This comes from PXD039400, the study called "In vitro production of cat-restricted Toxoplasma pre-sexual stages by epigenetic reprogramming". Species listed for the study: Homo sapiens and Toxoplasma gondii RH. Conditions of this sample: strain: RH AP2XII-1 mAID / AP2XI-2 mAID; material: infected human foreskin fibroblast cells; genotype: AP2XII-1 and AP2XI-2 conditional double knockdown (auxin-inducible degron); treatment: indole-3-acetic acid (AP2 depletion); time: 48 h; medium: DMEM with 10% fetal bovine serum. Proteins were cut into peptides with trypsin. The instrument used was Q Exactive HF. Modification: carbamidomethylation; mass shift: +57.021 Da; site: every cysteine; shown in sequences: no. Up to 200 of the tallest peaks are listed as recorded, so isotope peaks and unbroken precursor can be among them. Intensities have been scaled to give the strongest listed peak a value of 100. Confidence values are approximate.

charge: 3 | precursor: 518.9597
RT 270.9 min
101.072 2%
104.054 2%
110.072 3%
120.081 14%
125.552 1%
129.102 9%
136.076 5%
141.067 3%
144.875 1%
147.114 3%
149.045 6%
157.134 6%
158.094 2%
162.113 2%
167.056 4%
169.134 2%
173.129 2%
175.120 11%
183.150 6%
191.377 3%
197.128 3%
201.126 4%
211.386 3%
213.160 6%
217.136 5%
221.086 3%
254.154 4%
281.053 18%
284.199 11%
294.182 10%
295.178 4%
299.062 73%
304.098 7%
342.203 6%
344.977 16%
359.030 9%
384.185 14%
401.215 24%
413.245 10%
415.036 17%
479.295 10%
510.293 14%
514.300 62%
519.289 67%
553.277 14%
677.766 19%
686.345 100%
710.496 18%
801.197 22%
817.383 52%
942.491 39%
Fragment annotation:
104.054,immonium M
157.134,a2
158.094,y1-NH3
175.120,y1
213.160,int IV
284.199,b3
304.098,int MGD
342.203,int VEL
384.185,y3-NH3
401.215,y3
514.300,y4
686.345,y6
817.383,y7
Peptide: AIVVELLMGDIPER [strong]
Mods: none
Theoretical neutral mass: 1553.8487 Da
Precursor mass error: +5.5 ppm
Matched intensity: 40%
Precursor neutral mass: 1553.857 Da
Residues whose order the peaks leave open: A1-V3, V4-L7, G9-D10, P12-E13